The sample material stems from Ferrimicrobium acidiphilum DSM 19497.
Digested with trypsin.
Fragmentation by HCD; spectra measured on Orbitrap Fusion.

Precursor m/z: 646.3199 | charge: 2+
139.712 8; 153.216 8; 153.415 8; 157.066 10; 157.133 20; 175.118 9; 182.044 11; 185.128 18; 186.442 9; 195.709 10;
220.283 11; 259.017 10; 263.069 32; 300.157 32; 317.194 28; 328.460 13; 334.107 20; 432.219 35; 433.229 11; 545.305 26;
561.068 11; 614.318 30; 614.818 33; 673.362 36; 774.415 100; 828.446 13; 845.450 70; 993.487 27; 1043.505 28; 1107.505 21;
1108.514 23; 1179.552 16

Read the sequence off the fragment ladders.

From precursor m/z 646.3199 and charge 2+, the neutral mass comes to 1290.625 Da.

Here is the y series, read from the C-terminus and starting from water plus a proton (19.018):
y1 175.118: +156.100 = R
y3 317.194: +142.076 = possibly A + A
y4 432.219: +115.025 = D
y5 545.305: +113.086 = L/I
y6 673.362: +128.057 = Q
y7 774.415: +101.053 = T
y8 845.450: +71.035 = A
y10 1107.505: +262.055 = a gap that could be D + M(+15.99)
MH+ minus the last y ion: 184.13 = a gap that could be A + L/I

In the b series, reading runs from the N-terminus and begins at a proton (1.007):
b2 185.128: +184.121 = a gap that could be A + L/I
b3 300.157: +115.029 = D

Given the precursor mass, the b ion at 300.157 and the y ion at 845.450 break bonds that are 147.03 apart: M(+15.99)

These steps get as far as [184.121 Da]DM[Oxidation]ATQLD[142.076 Da]R, leaving the gaps open. Leu and Ile weigh the same, so both are written L.

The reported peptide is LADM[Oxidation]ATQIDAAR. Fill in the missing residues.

184.121 = LA (calculated 184.121)
142.076 = AA (calculated 142.074)
The peptide's calculated mass is 1290.624 Da.

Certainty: secure, 99%
Fragment ions:
175.118  y1
317.194  y3
432.219  y4
545.305  y5
673.362  y6
774.415  y7
845.450  y8
1107.505  y10
185.128  b2
300.157  b3
157.133  a2
614.318  parent-CH4SO²⁺
263.069  internal DM[Oxidation]
334.107  internal ADM[Oxidation]
614.818  parent-CH4SO²⁺ iso1
1108.514  y10 iso1